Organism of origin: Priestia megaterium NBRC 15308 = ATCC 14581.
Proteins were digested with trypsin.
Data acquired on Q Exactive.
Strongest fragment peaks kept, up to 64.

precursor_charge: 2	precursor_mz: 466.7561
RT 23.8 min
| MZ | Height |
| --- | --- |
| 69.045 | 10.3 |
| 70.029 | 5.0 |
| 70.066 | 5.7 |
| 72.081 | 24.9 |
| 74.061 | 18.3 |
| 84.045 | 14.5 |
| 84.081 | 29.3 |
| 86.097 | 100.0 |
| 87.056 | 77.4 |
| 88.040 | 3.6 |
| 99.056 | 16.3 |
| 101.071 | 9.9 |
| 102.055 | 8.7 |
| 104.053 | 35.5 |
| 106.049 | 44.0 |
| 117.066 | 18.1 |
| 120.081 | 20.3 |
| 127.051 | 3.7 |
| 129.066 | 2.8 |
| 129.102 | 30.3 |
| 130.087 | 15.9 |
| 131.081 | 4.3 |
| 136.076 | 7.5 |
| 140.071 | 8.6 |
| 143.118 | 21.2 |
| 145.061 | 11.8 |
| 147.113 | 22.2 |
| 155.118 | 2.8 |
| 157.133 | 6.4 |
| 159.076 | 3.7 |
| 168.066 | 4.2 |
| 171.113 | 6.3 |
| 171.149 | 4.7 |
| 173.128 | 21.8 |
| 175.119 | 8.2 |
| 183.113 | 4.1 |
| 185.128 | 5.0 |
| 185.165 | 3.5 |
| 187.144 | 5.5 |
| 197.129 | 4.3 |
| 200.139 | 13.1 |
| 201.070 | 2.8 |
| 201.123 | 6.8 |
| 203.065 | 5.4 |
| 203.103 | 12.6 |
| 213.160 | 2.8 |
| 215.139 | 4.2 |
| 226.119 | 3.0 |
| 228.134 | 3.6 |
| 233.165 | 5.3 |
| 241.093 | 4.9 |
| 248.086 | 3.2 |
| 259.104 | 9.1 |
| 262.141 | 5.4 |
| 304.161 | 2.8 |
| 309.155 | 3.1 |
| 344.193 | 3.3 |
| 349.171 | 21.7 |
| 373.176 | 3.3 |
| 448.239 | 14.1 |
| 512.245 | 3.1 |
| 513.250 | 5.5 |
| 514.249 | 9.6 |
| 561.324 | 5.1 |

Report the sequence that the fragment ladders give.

Precursor: m/z 466.7561; charge: 2+; neutral mass: 931.498 Da.

Here is the y series, read from the C-terminus and starting from water plus a proton (19.018):
y1 147.113: +128.095 = K
y2 262.141: +115.028 = D
y3 349.171: +87.030 = S
y4 448.239: +99.068 = V
y5 561.324: +113.085 = L/I
Remainder from the last y ion to MH+: 371.18 = residues not identified by this step

For the b series, read from the N-terminus and start from a proton (1.007):
b2 145.061: +144.054 = a gap that may be G + S (this step gives no order)
b3 259.104: +114.043 = N

b 259.104 plus y 561.324 differs from the neutral mass plus two protons by 113.08 = L/I

So far the sequence reads <gap 144.054>NLLVSDK, with masses in place of the unread parts. I and L are not distinguished.

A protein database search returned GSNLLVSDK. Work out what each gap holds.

144.054: GS, 144.053 by calculation
The whole peptide comes to 931.497 Da, against 931.498 measured.

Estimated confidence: 0.99
Fragment ions: 147.113 y1+, 262.141 y2+, 349.171 y3+, 448.239 y4+, 561.324 y5+, 145.061 b2+, 259.104 b3+, 129.102 y1-H2O+, 130.087 y1-NH3+, 127.051 b2-H2O+, 241.093 b3-H2O+, 117.066 a2+, 72.081 Imm-V, 84.081 Imm-K-NH3, 86.097 Imm-L/I, 87.056 Imm-N, 88.040 Imm-D